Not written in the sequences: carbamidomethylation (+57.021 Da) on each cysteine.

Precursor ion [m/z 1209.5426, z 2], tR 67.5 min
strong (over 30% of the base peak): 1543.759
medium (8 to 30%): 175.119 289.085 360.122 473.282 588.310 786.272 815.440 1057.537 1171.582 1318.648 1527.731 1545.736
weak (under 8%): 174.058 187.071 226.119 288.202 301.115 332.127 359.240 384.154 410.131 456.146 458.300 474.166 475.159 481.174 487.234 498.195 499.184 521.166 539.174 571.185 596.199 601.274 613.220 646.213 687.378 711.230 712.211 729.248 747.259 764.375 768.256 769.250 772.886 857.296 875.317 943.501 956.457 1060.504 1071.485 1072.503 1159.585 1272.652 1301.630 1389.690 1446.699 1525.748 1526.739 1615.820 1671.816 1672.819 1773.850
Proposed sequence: [+43.0058]-MDANNGTGAPGAFNNQQVDNAIR
Posterior probability: 75%
Other contenders: something unlisted 25%
Annotation: 175.119 (y1), 187.071 (internal DA), 226.119 (internal GAP), 288.202 (y2), 301.115 (internal DAN), 359.240 (y3), 473.282 (y4), 475.159 (b4), 571.185 (b5-H2O), 588.310 (y5), 601.274 (internal PGAFNN), 687.378 (y6), 786.272 (b8-H2O), 815.440 (y7), 943.501 (y8), 1057.537 (y9), 1171.582 (y10), 1301.630 (y11-NH3), 1318.648 (y11), 1389.690 (y12), 1446.699 (y13), 1525.748 (y14-H2O), 1526.739 (y14-NH3), 1527.731 (y14-NH3 M+1), 1543.759 (y14), 1671.816 (y16), 1672.819 (y16 M+1)

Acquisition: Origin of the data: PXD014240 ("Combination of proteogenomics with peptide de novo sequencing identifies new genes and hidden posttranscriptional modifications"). The sample was obtained from Sordaria macrospora. Recorded for this sample: strain: R19027 (wild type); genotype: wild type; genome: PRJNA391581; material: mycelium; time: 7 days; medium: BMM liquid medium; method: trypsin digestion, pH 8. The protease here was trypsin.